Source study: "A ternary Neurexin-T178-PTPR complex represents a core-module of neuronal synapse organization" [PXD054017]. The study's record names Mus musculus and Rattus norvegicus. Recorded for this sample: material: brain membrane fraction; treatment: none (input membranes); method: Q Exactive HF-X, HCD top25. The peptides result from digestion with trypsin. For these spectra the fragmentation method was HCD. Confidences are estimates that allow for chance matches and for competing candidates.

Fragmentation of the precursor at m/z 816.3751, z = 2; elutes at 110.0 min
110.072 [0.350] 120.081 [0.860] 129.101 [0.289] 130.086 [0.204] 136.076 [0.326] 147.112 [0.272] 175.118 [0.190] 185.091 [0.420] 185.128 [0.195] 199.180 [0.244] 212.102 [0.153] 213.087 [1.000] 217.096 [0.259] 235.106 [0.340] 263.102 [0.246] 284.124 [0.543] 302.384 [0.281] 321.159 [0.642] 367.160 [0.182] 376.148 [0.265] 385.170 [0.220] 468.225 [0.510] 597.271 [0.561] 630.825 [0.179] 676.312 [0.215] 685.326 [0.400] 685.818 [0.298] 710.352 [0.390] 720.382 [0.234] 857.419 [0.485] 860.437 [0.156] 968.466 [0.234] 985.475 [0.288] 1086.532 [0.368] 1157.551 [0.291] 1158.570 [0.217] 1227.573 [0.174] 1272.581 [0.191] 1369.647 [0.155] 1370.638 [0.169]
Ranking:
1. FDPDATQFIEFC(pam)K: 0.90
Molecular formula: C75H106N16O23S
Theoretical neutral mass: 1630.7337 Da
Backbone bonds with an ion: 11 of 12
Measured neutral mass: 1630.736 Da
Fragment annotation: 120.08: immonium F; 129.10: y1-H2O; 130.09: y1-NH3; 147.11: y1; 185.09: internal DP-CO; 213.09: internal DP; 235.11: a2; 263.10: b2; 284.12: internal PDA; 321.16: y2; 385.17: internal PDAT; 468.23: y3; 597.27: y4; 676.31: y11-H2O(2+); 685.33: y11(2+); 685.82: y11(2+)+i; 710.35: y5; 857.42: y6; 968.47: y7-NH3; 985.48: y7; 1086.53: y8; 1157.55: y9; 1158.57: y9+i; 1272.58: y10; 1369.65: y11; 1370.64: y11+i